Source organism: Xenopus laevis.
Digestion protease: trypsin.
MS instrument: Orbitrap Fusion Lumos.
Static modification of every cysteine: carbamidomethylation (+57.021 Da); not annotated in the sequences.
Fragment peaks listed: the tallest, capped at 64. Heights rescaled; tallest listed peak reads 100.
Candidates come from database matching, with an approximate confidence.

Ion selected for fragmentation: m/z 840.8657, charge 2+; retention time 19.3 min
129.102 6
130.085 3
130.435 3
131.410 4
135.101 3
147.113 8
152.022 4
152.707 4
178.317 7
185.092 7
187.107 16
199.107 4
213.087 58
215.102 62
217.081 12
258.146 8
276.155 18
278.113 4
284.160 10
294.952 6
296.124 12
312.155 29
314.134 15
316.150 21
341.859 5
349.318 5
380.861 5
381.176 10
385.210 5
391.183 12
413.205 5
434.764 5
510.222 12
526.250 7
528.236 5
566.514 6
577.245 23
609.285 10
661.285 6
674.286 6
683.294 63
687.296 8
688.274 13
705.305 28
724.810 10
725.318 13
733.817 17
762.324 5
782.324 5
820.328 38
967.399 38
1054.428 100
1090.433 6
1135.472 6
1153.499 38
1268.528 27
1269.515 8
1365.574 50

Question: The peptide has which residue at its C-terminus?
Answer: K, lysine.

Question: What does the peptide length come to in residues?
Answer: Residue count: 15.

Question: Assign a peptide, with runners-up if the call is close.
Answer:
1. VDTPDVSFDQGEDEK: very strong, 99%

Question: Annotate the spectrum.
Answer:
| m/z | ion |
|---|---|
| 147.113 | y1 |
| 276.155 | y2 |
| 391.183 | y3 |
| 577.245 | y5 |
| 705.305 | y6 |
| 820.328 | y7 |
| 967.399 | y8 |
| 1054.428 | y9 |
| 1153.499 | y10 |
| 1268.528 | y11 |
| 1365.574 | y12 |
| 683.294 | y12 2+ |
| 733.817 | y13 2+ |
| 215.102 | b2 |
| 316.150 | b3 |
| 413.205 | b4 |
| 129.102 | y1-H2O |
| 130.085 | y1-NH3 |
| 258.146 | y2-H2O |
| 687.296 | y6-H2O |
| 688.274 | y6-NH3 |
| 674.286 | y12-H2O 2+ |
| 724.810 | y13-H2O 2+ |
| 782.324 | y14-H2O 2+ |
| 510.222 | b5-H2O |
| 609.285 | b6-H2O |
| 187.107 | a2 |
| 385.210 | a4 |
| 185.092 | internal-PD-CO |
| 199.107 | internal-TP |
| 213.087 | internal-PD |
| 217.081 | internal-DT |
| 296.124 | internal-DTP-H2O |
| 312.155 | internal-PDV |
| 314.134 | internal-DTP |
| 661.285 | internal-PDVSFD |
| 725.318 | y13-H2O 2+ isotope |

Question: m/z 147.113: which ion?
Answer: The annotation at m/z 147.113 is y1, which stands for the last residue (K), charge 1+.

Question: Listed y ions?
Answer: y1, y2, y3, y5, y6, y7, y8, y9, y10, y11, y12 and y13.

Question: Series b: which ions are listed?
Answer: b2, b3 and b4.